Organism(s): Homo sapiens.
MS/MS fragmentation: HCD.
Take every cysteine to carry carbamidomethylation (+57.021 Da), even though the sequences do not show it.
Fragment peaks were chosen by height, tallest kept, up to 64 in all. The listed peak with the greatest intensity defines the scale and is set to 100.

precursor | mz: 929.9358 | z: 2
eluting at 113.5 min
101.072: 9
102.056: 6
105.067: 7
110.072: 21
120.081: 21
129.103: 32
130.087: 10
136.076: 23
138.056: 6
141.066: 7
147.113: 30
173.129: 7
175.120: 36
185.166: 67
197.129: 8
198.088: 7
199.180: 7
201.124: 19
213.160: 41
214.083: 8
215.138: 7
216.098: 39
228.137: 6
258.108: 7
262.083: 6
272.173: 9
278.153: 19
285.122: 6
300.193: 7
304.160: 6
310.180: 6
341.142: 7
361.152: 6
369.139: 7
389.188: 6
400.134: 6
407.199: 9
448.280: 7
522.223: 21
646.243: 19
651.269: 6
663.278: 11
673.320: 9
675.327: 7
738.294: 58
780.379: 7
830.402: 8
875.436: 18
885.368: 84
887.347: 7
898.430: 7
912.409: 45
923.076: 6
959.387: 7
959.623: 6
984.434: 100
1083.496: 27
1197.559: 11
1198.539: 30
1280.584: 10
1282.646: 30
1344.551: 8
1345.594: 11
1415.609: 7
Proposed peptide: VLSGSAM[Oxidation]NVVFSEDEMK
Confidence: 99%
Chemical formula: C78H127N19O29S2
Calculated monoisotopic mass: 1857.8489 Da
Intensity explained: 61%
Protein: Carbamoyl-phosphate synthase [ammonia], mitochondrial (CPS1, P31327)
Position in protein: 1133-1149
Taxon: Homo sapiens
Observed mass: 1857.857 Da
Residues the ladder does not order: V1-L2, G4-S5, A6-M7
What each peak is: {"E immonium": 102.056, "F immonium": 120.081, "y1-H2O": 129.103, "y1-NH3": 130.087, "y1": 147.113, "internal LS-CO": 173.129, "a2": 185.166, "internal GSA-H2O": 198.088, "internal LS": 201.124, "b2": 213.160, "internal GSA": 216.098, "y2": 278.153, "b3": 300.193, "internal M[Oxidation]NV": 361.152, "y3-H2O": 389.188, "y3": 407.199, "y4": 522.223, "y5": 651.269, "y6": 738.294, "b9": 875.436, "y7": 885.368, "y8": 984.434, "y9": 1083.496, "y10": 1197.559, "y11-CH4SO": 1280.584, "y12": 1415.609}